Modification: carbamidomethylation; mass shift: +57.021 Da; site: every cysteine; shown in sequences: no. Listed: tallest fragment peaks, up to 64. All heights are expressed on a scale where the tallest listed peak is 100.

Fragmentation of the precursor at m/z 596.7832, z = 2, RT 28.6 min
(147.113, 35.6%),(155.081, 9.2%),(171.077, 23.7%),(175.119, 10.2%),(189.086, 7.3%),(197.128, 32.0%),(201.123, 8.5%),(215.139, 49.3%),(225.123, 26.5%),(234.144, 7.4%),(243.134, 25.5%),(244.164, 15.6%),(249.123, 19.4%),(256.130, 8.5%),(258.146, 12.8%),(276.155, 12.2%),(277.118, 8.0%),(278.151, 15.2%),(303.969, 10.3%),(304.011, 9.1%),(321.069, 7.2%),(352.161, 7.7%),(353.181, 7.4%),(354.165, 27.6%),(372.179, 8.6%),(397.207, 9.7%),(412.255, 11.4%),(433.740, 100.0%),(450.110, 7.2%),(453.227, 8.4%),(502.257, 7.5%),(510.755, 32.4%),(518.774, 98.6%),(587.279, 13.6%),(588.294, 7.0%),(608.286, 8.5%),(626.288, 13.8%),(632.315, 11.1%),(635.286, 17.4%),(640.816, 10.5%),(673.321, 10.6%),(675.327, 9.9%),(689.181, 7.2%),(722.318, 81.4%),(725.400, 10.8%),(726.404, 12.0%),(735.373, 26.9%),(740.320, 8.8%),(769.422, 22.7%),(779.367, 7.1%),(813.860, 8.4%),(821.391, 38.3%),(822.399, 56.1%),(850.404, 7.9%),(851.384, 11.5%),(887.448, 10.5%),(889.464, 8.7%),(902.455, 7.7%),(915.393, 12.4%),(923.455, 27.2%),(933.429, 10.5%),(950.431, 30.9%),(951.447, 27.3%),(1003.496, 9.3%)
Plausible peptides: {"ELEVSTEEEK": "very high"}
Mods: none; Calculated monoisotopic mass: 1191.5507 Da; Share of listed intensity explained: 30%; Observed mass: 1191.552 Da
Fragment annotation: y1 147.113 | a2 215.139 | b2-H2O 225.123 | b2 243.134 | y2-H2O 258.146 | y2 276.155 | b3-H2O 354.165 | b3 372.179 | y5 635.286 | y6 722.318 | y7 821.391 | y8 950.431

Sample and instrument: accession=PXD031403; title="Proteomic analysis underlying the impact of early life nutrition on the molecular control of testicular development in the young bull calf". Species of origin: Bos taurus. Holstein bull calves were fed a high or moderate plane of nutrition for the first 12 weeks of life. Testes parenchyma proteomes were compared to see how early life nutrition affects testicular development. The protein sample was treated with trypsin for digestion. Which instrument and fragmentation? Q Exactive and HCD.